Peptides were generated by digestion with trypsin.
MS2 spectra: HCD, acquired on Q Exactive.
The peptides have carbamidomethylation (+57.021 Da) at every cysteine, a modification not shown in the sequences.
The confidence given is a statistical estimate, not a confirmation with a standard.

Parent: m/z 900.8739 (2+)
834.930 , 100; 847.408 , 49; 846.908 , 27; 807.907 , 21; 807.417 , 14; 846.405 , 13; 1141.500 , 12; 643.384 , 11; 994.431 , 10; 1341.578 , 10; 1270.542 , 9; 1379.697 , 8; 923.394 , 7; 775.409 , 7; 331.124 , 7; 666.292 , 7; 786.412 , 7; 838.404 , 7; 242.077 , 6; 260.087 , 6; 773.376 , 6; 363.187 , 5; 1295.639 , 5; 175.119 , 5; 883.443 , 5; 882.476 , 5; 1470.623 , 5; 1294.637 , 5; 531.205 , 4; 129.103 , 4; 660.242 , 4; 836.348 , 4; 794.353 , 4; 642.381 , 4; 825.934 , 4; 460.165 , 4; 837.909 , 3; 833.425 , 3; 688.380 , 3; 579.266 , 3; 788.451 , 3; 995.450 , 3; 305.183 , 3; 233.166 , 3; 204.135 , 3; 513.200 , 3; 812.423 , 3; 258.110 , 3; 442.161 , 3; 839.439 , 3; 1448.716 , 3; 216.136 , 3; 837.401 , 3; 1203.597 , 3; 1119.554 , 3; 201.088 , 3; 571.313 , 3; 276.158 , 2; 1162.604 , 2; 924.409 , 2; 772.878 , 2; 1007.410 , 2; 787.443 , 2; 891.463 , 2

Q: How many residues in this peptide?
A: 17 residues long.

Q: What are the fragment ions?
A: 276.16: y2 +KE | 363.19: y3 +S | 579.27: y5 +SE | 666.29: y6 +S | 794.35: y7 +Q | 923.39: y8 +E | 994.43: y9 +A | 1141.50: y10 +F | 1270.54: y11 +E | 1341.58: y12 +A | 1470.62: y13 +E | 260.09: b3 +DSG | 331.12: b4 +A | 460.17: b5 +E | 531.21: b6 +A | 660.24: b7 +E | 242.08: b3-H2O | 442.16: b5-H2O | 258.11: internal GAE

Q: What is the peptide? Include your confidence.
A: DSGAEAEFAEQSSESKE
Estimated probability: 99%

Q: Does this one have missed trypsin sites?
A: 1: after K16.

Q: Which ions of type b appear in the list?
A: b3, b4, b5, b6 and b7.

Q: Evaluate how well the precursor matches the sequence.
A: The calculated m/z equals 900.8739; accordingly, the error equals -0.1 ppm.